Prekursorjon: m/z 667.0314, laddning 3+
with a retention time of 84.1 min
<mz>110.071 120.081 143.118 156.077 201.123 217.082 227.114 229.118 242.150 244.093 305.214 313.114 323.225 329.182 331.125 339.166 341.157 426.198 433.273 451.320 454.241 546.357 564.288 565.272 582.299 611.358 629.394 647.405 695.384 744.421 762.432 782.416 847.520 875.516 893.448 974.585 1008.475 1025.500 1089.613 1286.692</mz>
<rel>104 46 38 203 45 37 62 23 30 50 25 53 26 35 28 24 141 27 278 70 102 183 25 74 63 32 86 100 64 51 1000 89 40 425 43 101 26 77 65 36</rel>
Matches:
1. [TMTpro]-QITDLVDQSIQINAH [99%]
PTMs: a TMTpro tag on the N-terminus | Molecular formula: C80[13C]7H144N22[15N]2O29 | Precursor mass error: +0.9 ppm | Share of listed intensity explained: 93% | Bonds covered: 14 of 14 | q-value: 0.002 | Source protein: Neurobeachin (Nbea, A0A8I6AP41) | Position in protein: 2677-2691 | Species: Rattus norvegicus | Cleavage: one end was not made by the enzyme | Order taken from the database: none
Fragment annotation:
  110.071 imm. H
  156.077 y1
  201.123 SI internal
  217.082 TD internal
  227.114 y2
  229.118 DL internal
  242.150 IQ internal
  244.093 DQ internal
  305.214 tag ion
  313.114 DQS-H2O internal
  329.182 QSI internal
  331.125 DQS internal
  341.157 y3
  433.273 b1
  454.241 y4
  546.357 b2
  565.272 y5-NH3
  582.299 y5
  629.394 b3-H2O
  647.405 b3
  695.384 y6
  744.421 b4-H2O
  762.432 b4
  782.416 y7
  847.520 a5
  875.516 b5
  893.448 y8-NH3
  974.585 b6
  1008.475 y9-NH3
  1025.500 y9
  1089.613 b7
  1286.692 b9-H2O

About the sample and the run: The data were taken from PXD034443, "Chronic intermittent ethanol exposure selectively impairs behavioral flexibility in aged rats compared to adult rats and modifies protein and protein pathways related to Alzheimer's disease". Organism(s): Rattus norvegicus. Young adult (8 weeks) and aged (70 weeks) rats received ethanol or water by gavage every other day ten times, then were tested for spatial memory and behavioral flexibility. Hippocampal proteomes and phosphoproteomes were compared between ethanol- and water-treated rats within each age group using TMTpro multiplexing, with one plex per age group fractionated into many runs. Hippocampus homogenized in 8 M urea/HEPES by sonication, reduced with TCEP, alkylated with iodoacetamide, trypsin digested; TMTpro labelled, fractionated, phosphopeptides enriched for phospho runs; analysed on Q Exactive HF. Sample details: material: hippocampus; time: aged (70 weeks old at start); tmt mix: ethanol gavage and water gavage rats; fraction: 23. The proteins had been digested by trypsin. Data were collected on Q Exactive HF.